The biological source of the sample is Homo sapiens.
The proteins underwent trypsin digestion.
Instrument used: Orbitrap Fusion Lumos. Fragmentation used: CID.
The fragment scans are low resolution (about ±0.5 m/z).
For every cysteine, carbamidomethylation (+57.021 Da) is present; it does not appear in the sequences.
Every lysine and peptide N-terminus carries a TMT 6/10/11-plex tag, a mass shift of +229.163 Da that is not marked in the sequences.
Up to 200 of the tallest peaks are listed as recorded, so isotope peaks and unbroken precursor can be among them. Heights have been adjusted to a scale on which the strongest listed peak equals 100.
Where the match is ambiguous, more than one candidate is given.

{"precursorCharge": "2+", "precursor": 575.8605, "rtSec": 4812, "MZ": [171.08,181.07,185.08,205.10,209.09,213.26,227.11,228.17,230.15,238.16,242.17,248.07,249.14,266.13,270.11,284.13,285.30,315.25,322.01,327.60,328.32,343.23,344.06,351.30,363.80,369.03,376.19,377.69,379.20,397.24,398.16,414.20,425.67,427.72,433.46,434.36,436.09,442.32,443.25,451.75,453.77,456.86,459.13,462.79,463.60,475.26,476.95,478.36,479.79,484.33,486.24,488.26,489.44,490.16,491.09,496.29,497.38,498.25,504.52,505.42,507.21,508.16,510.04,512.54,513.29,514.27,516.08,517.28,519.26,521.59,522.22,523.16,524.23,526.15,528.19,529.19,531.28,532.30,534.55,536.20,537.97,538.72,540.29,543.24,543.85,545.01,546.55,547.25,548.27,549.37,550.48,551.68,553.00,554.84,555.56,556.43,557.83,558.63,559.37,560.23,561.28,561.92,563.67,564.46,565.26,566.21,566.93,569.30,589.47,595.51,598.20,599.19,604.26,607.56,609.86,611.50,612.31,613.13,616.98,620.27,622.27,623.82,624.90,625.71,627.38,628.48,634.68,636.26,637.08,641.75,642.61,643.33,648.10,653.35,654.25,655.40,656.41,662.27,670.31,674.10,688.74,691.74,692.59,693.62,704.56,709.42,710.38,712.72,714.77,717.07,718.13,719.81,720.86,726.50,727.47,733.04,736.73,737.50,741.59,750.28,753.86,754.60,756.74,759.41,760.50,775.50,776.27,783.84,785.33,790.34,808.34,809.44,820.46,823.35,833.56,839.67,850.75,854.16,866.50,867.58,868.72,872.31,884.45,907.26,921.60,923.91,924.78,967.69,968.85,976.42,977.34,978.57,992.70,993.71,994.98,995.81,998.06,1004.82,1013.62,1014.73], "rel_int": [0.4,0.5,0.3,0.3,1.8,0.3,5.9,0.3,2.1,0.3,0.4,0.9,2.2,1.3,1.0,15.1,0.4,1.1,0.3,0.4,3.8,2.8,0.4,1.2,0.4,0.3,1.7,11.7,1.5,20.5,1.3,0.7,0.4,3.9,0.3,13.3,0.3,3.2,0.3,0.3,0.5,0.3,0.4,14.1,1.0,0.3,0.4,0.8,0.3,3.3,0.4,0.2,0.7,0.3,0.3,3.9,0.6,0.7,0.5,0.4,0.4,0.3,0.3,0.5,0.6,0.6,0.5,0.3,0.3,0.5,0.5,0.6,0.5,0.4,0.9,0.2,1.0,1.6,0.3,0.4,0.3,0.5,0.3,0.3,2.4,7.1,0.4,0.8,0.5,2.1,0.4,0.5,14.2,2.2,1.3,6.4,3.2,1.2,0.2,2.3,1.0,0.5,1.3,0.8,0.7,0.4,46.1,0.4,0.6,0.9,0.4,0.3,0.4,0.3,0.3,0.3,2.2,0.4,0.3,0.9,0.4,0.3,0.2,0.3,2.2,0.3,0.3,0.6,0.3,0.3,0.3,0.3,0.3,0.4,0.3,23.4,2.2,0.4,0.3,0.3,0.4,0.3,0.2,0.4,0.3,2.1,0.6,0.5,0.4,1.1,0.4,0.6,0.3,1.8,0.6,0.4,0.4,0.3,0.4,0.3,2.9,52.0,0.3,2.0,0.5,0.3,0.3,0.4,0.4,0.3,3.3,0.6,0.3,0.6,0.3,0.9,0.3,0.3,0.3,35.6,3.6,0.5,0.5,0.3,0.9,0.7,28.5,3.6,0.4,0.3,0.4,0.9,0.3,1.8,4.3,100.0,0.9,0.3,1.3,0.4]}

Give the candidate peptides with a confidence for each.
- LVNVVLGAH 99%

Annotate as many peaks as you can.
y2 = 227.11 | y3 = 284.13 | y4 = 397.24 | y5 = 496.29 | y7 = 709.42 | y8 = 808.34 | b1 = 343.23 | b2 = 442.32 | b3 = 556.43 | b4 = 655.40 | b5 = 754.60 | b6 = 867.58 | b7 = 924.78 | b8 = 995.81 | a4 = 627.38 | a8 = 967.69 | precursor-18^2+ = 566.93 | y4 13C = 398.16 | b2 13C = 443.25 | y5 13C = 497.38 | b4 13C = 656.41 | y7 13C = 710.38 | y8 13C = 809.44 | b6 13C = 868.72

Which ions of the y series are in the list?
y2, y3, y4, y5, y7 and y8.